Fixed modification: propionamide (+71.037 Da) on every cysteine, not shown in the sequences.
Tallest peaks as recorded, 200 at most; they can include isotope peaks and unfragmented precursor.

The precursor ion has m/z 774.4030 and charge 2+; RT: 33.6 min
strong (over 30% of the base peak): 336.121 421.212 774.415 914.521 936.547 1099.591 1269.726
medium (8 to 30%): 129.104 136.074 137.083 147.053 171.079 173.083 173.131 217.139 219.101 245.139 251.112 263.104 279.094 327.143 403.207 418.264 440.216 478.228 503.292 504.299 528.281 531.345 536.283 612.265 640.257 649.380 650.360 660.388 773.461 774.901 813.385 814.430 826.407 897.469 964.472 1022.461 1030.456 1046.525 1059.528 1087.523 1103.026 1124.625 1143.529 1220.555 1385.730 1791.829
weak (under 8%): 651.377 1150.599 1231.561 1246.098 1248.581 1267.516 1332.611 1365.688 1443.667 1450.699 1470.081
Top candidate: YDGIYYLEITGIK
P(correct): 99%
Mods: none
Calculated mass: 1546.7919 Da
Mass error: -0.3 ppm
Intensity explained: 31%
Backbone bonds with an ion: 8 of 12
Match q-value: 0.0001
Order not fixed by the main ion series: Y1-D2, Y6-L7, G11-K13
Annotated peaks: 418.264 (y4), 531.345 (y5), 660.388 (y6), 936.547 (y8), 1099.591 (y9), 1269.726 (y11), 279.094 (b2), 336.121 (b3), 612.265 (b5), 1231.561 (b10), 440.216 (internal IYY), 136.074 (immonium Y)

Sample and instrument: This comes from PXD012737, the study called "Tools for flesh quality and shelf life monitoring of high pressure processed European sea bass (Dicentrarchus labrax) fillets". Sample source (organism): Dicentrarchus labrax. The sample: run type: pooled QC. The proteins had been digested by trypsin. MS used: TripleTOF 5600.